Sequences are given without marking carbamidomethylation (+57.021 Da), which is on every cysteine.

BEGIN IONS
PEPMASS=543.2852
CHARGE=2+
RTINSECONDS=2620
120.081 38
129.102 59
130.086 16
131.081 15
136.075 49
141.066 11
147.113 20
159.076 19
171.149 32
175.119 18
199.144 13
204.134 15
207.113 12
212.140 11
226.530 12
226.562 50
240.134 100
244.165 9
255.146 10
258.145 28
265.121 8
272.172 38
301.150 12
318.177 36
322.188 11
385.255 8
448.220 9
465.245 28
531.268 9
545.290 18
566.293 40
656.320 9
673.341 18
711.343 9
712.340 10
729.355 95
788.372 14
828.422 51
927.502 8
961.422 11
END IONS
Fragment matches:
mz,ion
147.113,y1
204.134,y2
318.177,y3
465.245,y4
566.293,y5
729.355,y6
828.422,y7
927.502,y8
159.076,b2
258.145,b3
129.102,y1-H2O
130.086,y1-NH3
301.150,y3-NH3
448.220,y4-NH3
711.343,y6-H2O
141.066,b2-H2O
240.134,b3-H2O
131.081,a2
171.149,int. VV-CO
199.144,int. VV
265.121,int. YT
120.081,immonium F
136.075,immonium Y
Likeliest peptide: GTVVYTFNGK, 0.99
Chemical formula: C50H76N12O15; Matched intensity: 73%; Source protein: Methyl-accepting chemotaxis protein (CBS1_00925, A0ABX5QQM5); Precursor neutral mass: 1084.556 Da; Residues whose order the peaks leave open: G1-T2

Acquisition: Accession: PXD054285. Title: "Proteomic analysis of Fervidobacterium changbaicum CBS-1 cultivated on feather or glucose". Organism of origin: Fervidobacterium changbaicum. Recorded for this sample: strain: CBS-1; genome: CP026721. Digest: trypsin. Mass spectrometer: Orbitrap Exploris 480.